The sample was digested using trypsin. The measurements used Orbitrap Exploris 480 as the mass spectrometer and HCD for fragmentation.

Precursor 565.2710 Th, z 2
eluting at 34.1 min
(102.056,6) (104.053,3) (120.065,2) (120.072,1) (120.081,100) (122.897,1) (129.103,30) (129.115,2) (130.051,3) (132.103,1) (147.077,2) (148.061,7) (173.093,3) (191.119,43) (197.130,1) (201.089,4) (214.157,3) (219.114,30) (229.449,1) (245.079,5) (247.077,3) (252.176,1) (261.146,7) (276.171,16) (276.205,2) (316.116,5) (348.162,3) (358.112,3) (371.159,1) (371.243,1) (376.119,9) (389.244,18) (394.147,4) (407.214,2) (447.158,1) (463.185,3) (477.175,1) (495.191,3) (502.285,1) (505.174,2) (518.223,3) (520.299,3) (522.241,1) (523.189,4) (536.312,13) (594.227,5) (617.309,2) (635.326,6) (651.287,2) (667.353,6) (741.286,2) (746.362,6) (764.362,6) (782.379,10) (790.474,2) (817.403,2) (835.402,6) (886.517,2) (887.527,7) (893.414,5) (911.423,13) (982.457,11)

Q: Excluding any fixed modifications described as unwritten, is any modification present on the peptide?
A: Modifications to report: none.

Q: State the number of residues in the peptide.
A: It has 9 residues.

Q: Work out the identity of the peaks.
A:
- y1+ +E, 148.061
- y2+ +L, 261.146
- y3+ +K, 389.244
- y4+ +F, 536.312
- y5+ +M, 667.353
- y6+ +D, 782.379
- y7+ +E, 911.423
- b2+ +FA, 219.114
- b4+ +ED, 463.185
- b5+ +M, 594.227
- y1-H2O+, 130.051
- y7-H2O+, 893.414
- a2+, 191.119
- int(AE-CO), 173.093
- int(AE), 201.089
- int(ED), 245.079
- int(DM), 247.077
- int(FK), 276.171
- int(AED), 316.116
- int(EDM-H2O), 358.112
- int(EDM), 376.119
- int(DMF), 394.147
- int(MFK), 407.214
- int(AEDM), 447.158
- int(MFKL), 520.299
- int(DMFK), 522.241
- int(EDMF), 523.189
- Imm-E, 102.056
- Imm-M, 104.053
- Imm-F, 120.081

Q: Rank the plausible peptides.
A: FAEDMFKLE (prob. 99%)

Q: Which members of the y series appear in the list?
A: y1, y2, y3, y4, y5, y6 and y7.

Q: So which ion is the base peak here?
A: For m/z 120.081, the assignment is Imm-F: the immonium ion of phenylalanine.

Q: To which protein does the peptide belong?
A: Serine--tRNA ligase (serS, A0A6N7ISI9, Desulfofundulus thermobenzoicus), residues 213 to 221; it is shared, with other genes numbering 1.

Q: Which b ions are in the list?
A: b2, b4 and b5.